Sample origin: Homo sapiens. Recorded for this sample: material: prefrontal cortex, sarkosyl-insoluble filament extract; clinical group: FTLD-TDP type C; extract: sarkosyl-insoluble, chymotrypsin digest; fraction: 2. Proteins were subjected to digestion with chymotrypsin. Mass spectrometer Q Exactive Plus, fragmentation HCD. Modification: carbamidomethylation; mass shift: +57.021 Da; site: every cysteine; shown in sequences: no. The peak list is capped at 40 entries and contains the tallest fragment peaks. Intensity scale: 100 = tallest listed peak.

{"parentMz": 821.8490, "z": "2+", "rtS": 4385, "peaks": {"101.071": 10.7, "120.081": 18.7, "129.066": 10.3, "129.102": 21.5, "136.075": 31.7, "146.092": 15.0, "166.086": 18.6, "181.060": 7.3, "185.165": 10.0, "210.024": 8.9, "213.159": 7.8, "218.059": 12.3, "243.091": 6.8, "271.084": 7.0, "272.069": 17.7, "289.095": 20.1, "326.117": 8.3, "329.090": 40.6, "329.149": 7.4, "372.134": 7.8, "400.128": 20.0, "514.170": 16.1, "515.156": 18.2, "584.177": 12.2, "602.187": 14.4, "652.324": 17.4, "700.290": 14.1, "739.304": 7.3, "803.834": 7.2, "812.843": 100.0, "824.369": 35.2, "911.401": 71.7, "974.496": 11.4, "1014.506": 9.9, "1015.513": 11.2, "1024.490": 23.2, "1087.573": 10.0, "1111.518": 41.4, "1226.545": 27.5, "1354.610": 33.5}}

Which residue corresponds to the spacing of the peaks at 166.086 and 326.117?
It works out to 160.031, which fits cysteine (C) with carbamidomethylation (residue mass 160.031).

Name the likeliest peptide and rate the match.
QCGADSLSGDRLGCF
Chance of being right: 99%

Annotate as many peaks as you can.
101.071 is a1, 120.081 is imm. F, 129.066 is internal GA, 166.086 is y1, 218.059 is internal CG, 271.084 is b2-H2O, 272.069 is b2-NH3, 289.095 is b2, 326.117 is y2, 329.090 is b3-NH3, 400.128 is b4-NH3, 514.170 is b5-H2O, 515.156 is b5-NH3, 602.187 is b6-NH3, 652.324 is y5, 739.304 is b14(2+), 812.843 is prec-H2O(2+), 824.369 is y7, 911.401 is y8, 1024.490 is y9, 1111.518 is y10, 1226.545 is y11, 1354.610 is y13